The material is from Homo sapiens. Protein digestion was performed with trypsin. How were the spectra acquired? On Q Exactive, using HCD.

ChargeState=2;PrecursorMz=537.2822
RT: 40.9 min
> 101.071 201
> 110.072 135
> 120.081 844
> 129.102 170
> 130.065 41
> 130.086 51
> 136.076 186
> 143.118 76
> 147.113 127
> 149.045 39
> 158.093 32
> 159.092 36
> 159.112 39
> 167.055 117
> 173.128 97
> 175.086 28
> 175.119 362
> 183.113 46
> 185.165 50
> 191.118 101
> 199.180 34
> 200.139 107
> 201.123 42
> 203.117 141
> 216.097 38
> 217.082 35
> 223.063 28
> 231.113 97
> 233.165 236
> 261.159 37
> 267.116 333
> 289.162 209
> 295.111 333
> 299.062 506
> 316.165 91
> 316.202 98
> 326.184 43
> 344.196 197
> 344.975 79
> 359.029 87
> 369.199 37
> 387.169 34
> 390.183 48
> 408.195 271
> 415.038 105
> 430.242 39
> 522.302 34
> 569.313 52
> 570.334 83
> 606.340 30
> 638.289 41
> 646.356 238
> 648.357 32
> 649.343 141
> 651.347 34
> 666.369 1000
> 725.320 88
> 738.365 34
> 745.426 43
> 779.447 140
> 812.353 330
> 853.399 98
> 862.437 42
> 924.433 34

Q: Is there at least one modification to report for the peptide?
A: Yes, the peptide has oxidation on M1.

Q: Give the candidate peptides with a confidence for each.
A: M[Oxidation]FLPSLGHR, near certain, 99%

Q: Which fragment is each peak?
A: 666.369 -> y6, 120.081 -> immonium F, 175.119 -> y1, 267.116 -> a2, 295.111 -> b2, 408.195 -> b3, 233.165 -> FL-CO internal, 344.196 -> b3-CH4SO, 649.343 -> y6-NH3, 779.447 -> y7, 110.072 -> immonium H, 231.113 -> b2-CH4SO, 173.128 -> SL-CO internal, 569.313 -> y5, 390.183 -> b3-H2O, 183.113 -> SL-H2O internal, 201.123 -> SL internal, 369.199 -> y3, 261.159 -> FL internal, 648.357 -> y6-H2O, 158.093 -> y1-NH3

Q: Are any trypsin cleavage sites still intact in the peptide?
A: Zero missed sites.

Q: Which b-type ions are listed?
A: b2 and b3.

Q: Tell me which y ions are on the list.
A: y1, y3, y5, y6 and y7.